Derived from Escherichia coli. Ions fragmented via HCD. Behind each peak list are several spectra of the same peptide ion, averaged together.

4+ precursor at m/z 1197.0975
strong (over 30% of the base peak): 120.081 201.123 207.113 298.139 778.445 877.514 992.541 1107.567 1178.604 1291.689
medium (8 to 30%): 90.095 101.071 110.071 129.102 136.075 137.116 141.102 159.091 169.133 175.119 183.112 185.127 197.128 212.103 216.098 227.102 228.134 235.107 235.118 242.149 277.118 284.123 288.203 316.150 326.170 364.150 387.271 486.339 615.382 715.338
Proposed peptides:
1) DISFEAPNAPHVFQKDWQPEVKLDLDTASSQLADDVYEVVLR, probability 90%
Mods: none; Formula: C215H326N54O70; Theoretical neutral mass: 4784.3610 Da; Intensity explained: 87%; Bond coverage: 12 of 41; Source protein: Protein-export protein SecB (secB, P0AG86); Position in protein: 20-61; Taxon: Escherichia coli; Stretches of unproven order: D1-S3, F4-Q31
Explained peaks: y1 (175.119); y2 (288.203); y3 (387.271); y4 (486.339); y5 (615.382); y6 (778.445); y7 (877.514); y8 (992.541); y9 (1107.567); y10 (1178.604); y11 (1291.689); b3 (316.150); b3-H2O (298.139); a2 (201.123); internal LA (185.127); internal SF-CO (207.113); internal PN (212.103); internal SQ (216.098); internal PE (227.102); internal SF (235.107); internal PH (235.118); internal QL (242.149); internal FE (277.118); internal PEV (326.170); internal SFE (364.150); imm. Q (101.071); imm. H (110.071); imm. F (120.081); imm. Y (136.075); imm. W (159.091)